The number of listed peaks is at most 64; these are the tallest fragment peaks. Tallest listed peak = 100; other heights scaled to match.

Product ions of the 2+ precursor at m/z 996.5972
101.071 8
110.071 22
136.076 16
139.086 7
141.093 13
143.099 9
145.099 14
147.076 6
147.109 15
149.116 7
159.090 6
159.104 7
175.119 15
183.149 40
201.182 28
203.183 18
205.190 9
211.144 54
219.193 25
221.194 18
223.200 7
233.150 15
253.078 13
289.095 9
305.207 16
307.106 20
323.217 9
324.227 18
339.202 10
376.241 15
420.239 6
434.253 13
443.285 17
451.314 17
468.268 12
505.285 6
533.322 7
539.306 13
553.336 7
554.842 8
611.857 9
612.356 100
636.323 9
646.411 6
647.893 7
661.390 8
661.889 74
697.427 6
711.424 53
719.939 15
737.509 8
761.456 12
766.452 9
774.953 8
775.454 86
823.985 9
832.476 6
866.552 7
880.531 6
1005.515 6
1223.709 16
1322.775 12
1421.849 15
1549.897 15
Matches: {"[iTRAQ8plex]-K[iTRAQ8plex]ELEDVVQPIIT": 0.99}
Calculated monoisotopic mass: 1991.1764 Da | Intensity explained: 36% | Specificity: one end was not made by the enzyme
Peak identities: 101.071 Q immonium, 233.150 y2, 324.227 int. PII, 339.202 int. QPI, 443.285 y4, 553.336 y5-H2O, 661.889 b6 2+, 711.424 b7 2+, 737.509 b1, 766.452 b8-H2O 2+, 775.454 b8 2+, 823.985 b9 2+, 866.552 b2, 880.531 b10 2+, 1223.709 b5, 1322.775 b6, 1421.849 b7, 1549.897 b8

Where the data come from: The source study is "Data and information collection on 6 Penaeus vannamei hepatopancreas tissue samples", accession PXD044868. Taxonomy: Penaeus vannamei. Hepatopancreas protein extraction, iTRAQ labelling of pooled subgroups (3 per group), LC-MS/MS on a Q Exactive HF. Sample conditions: material: hepatopancreas; treatment: white spot syndrome virus infection; time: 12 h post infection. The proteins were cleaved with trypsin. Data were collected on Q Exactive HF.